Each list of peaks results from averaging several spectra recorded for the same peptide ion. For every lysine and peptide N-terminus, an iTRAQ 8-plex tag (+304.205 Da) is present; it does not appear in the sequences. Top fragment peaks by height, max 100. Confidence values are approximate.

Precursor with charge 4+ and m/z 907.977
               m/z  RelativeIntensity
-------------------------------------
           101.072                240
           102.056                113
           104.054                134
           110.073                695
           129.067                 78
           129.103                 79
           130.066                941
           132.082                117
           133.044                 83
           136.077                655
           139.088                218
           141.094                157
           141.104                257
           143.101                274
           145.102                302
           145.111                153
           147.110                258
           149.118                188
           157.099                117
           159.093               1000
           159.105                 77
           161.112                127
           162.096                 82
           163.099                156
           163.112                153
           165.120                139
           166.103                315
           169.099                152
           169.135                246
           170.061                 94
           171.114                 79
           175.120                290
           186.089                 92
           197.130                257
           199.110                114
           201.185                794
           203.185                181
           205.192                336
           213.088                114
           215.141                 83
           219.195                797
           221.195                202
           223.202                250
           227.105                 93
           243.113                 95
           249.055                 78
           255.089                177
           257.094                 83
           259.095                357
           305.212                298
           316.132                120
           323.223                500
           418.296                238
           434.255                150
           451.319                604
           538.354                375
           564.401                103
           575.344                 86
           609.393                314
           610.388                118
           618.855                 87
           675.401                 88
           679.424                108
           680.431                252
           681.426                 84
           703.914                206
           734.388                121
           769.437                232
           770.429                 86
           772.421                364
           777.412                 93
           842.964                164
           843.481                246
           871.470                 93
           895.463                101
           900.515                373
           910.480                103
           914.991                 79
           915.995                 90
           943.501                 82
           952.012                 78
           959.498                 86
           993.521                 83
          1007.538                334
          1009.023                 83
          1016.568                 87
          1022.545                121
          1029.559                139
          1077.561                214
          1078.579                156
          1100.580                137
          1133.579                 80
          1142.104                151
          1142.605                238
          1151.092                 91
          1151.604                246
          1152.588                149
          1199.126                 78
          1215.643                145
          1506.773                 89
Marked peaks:
| m/z | ion |
|---|---|
| 101.07 | immonium Q |
| 102.06 | immonium E |
| 104.05 | immonium M |
| 136.08 | immonium Y |
| 159.09 | immonium W |
| 305.21 | tag ion |
| 434.26 | b1 |
| 451.32 | y1 |
| 538.35 | y2 |
| 575.34 | b5++ |
| 609.39 | y3 |
| 610.39 | y3 isotope |
| 618.86 | b6++ |
| 675.40 | b7++ |
| 680.43 | y4 |
| 681.43 | y4 isotope |
| 703.91 | b8++ |
| 769.44 | b9++ |
| 842.96 | b10++ |
| 843.48 | y5 |
| 871.47 | b11++ |
| 900.52 | y6 |
| 914.99 | b12++ |
| 943.50 | b13++ |
| 1007.54 | b14++ |
| 1029.56 | y7 |
| 1100.58 | b15++ |
| 1142.10 | b16-H2O++ |
| 1142.61 | b16-NH3++ |
| 1151.09 | b16++ |
| 1199.13 | b17-NH3++ |
| 1215.64 | y8 |
Possible identities:
1) EKGPESIGMFGSGQWTIWEGYAASK: almost certain
Modified residues: only the fixed ones; Elemental formula: C144[13C]21H250N39[15N]3O47S; Calculated mass: 3627.8800 Da; Bond coverage: 21 of 24; Protein match: Periplasmic nitrate reductase (napA, P33937); Protein's organism: Escherichia coli; Residues whose order the peaks leave open: K2-E5

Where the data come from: Sampled organism(s): Escherichia coli. Spectra were acquired by HCD fragmentation.